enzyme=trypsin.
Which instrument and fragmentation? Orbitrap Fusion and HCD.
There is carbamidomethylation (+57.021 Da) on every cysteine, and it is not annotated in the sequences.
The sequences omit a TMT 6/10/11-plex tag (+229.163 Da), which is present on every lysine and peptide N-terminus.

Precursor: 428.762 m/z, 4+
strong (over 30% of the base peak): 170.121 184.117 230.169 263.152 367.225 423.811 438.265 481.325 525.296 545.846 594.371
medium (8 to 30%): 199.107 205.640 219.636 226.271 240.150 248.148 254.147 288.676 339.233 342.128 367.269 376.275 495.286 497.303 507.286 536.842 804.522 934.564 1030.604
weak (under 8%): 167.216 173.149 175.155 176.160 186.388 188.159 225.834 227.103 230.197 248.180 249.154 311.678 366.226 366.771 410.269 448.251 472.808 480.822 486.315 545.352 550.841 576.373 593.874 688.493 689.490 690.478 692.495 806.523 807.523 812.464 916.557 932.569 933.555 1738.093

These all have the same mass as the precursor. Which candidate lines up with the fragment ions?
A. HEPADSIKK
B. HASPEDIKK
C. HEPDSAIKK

(B)
Matched b and y ions per candidate: 5 for A, 13 for B and 5 for C.

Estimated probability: 0.99
Marked peaks:
367.225  b1
481.325  y4²⁺
545.846  y5²⁺
594.371  y6²⁺
230.169  intact tag
423.811  y3²⁺
438.265  b2
184.117  b1²⁺
263.152  b3²⁺
525.296  b3
376.275  y1
536.842  y5-H2O²⁺
254.147  b3-H2O²⁺
339.233  a1
199.107  PE-CO internal
507.286  b3-H2O
219.636  b2²⁺
367.269  y2²⁺
342.128  PED internal
497.303  a3
410.269  a2
227.103  PE internal
812.464  PEDIK internal
311.678  b4²⁺
472.808  y4-NH3²⁺